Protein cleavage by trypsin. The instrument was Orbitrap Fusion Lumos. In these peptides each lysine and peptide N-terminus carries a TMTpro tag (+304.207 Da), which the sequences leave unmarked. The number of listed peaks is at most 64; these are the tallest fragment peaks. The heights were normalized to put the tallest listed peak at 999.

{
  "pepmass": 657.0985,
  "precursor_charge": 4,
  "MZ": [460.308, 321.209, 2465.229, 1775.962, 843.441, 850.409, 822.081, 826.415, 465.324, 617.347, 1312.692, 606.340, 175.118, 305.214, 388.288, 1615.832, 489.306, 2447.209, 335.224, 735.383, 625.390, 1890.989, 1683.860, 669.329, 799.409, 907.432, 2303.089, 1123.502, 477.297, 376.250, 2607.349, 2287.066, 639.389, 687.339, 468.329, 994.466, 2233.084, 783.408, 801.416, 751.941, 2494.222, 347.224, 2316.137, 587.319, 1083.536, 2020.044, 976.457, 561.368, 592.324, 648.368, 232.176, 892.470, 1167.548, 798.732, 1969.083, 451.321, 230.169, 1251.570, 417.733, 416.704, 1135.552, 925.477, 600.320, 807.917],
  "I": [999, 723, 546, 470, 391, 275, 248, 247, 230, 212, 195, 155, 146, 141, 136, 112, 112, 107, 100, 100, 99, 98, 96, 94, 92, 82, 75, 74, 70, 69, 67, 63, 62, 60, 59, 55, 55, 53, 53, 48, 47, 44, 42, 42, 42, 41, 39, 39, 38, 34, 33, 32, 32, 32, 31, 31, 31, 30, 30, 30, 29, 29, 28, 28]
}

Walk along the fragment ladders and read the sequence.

The precursor at m/z 657.0985 with charge 4+ has a neutral mass of 2624.365 Da.

y series, read from the C-terminus, starting from water plus a proton (19.018):
y1 175.118: +156.100 = R
y 617.347: +442.229 = residues not identified by this step
y 843.441: +226.094 = a gap that could be E + P
y 1775.962: +932.521 = residues not identified by this step
y 1890.989: +115.027 = D
y 2020.044: +129.055 = E
Intact peptide (MH+) less the final y ion: 605.33 = a gap that could be D + W, after taking off the terminal +304.21

b ions, from the N-terminus, starting at a proton (1.007):
b1 376.250: +375.243 = A with the terminal +304.21
b2 477.297: +101.047 = T
b3 606.340: +129.043 = E
b4 735.383: +129.043 = E
b5 850.409: +115.026 = D
b6 907.432: +57.023 = G
b7 994.466: +87.034 = S
b8 1123.502: +129.036 = E
b9 1251.570: +128.068 = Q
b10 1683.860: +432.290 = K(+304.21)

Across the two ladders, b 1683.860 to the complement of y 843.441: 99.08 = V

The steps fix ATEEDGSEQKV{226.094}{442.229}R, where a mass stands for residues that they leave open.

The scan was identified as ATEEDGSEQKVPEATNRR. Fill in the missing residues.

226.094: PE, 226.095 by calculation
442.229: ATNR, 442.229 by calculation
The whole peptide comes to 2624.365 Da, against 2624.365 measured.

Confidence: high, 99%
Assigned peaks: y1+ 175.12 | tag ion 305.21 | b1+ 376.25 | b2+ 477.30 | y5-NH3+ 600.32 | b3+ 606.34 | y5+ 617.35 | int(PEATNR) 669.33 | b4+ 735.38 | y10++ 751.94 | y7-NH3+ 826.42 | y7+ 843.44 | b5+ 850.41 | b6+ 907.43 | y8-NH3+ 925.48 | b7-H2O+ 976.46 | b7+ 994.47 | b8+ 1123.50 | b9+ 1251.57 | b10+ 1683.86 | y13+ 1775.96 | y14+ 1890.99 | y15+ 2020.04 | y17-NH3+ 2233.08